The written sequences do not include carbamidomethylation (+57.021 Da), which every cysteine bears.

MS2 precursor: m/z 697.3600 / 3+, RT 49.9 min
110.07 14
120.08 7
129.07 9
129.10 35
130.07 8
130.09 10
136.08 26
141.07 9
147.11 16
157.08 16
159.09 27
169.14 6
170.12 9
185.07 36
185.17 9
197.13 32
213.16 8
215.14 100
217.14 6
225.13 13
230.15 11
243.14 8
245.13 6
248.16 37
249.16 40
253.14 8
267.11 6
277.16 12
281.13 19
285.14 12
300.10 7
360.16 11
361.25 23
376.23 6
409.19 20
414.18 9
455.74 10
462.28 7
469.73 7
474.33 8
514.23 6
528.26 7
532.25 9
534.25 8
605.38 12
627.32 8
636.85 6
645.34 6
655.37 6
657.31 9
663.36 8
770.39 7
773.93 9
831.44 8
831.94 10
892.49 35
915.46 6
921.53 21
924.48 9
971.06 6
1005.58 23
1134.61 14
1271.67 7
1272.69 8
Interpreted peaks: y1 147.11, y2 248.16, y3 361.25, y4 474.33, y5 605.38, y8 892.49, y9 1005.58, y10 1134.61, y11 1271.67, y13^2 773.93, y14^2 831.44, y15^2 924.48, b2 243.14, y1-18 129.10, y1-17 130.09, y2-18 230.15, b2-18 225.13, b7-18^2 469.73, b8-18^2 534.25, a2 215.14, MI-28 internal 217.14, MI internal 245.13, HE internal 267.11, FH internal 285.14, FHE internal 414.18, DKFH internal 528.26, imm H 110.07, imm F 120.08, imm W 159.09, y14^2 isotope 831.94
What it could be:
* ELWDKFHELGTEMIITK | fairly confident, 90%
Calculated mass: 2089.0554 Da; Explained intensity: 54%; Protein's organism: Homo sapiens; Measured neutral mass: 2089.058 Da; Order not shown by the fragments: E1-L2, K5-F6, G10-E12

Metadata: The sample was taken from Homo sapiens. The proteins underwent trypsin digestion. Fragmentation technique: HCD.